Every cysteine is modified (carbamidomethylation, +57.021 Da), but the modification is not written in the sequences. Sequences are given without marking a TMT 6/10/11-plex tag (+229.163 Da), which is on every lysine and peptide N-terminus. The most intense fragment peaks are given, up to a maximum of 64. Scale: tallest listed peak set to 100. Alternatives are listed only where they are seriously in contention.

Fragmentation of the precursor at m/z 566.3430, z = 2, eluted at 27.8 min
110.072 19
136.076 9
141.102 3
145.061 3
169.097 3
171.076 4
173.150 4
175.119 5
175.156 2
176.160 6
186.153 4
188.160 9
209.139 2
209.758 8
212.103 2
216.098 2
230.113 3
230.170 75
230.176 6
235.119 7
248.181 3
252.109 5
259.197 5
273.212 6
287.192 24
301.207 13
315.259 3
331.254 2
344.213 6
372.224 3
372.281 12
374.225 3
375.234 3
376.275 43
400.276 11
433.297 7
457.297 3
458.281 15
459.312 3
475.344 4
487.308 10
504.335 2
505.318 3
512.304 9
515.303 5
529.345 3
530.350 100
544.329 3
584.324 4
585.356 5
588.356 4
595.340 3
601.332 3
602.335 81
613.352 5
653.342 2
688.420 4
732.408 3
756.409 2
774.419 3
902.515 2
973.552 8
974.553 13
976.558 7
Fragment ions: 376.275: y1 +K, 433.297: y2 +G, 530.350: y3 +P, 732.408: y5 +SD, 287.192: b1 +G, 400.276: b2 +L, 487.308: b3 +S, 602.335: b4 +D, 756.409: b6 +PG, 584.324: b4-18, 259.197: a1, 372.281: a2, 459.312: a3, 230.170: cleaved tag
Hits:
* GLSDPGK [98%]
Modifications: only the fixed ones; Molecular formula: C44[13C]8H88N10[15N]2O15; Monoisotopic mass: 1130.6701 Da; Error: +1.2 ppm; Bond coverage: 6 of 6; Protein: Hepatocyte nuclear factor 4-alpha (HNF4A, P41235); Residues: 301-307; Protein's organism: Homo sapiens; Residues the ladder does not order: none

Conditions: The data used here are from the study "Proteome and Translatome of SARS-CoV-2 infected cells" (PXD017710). The sample under study is from Homo sapiens. For digestion, trypsin was used. Fragmentation by HCD; spectra measured on Q Exactive HF.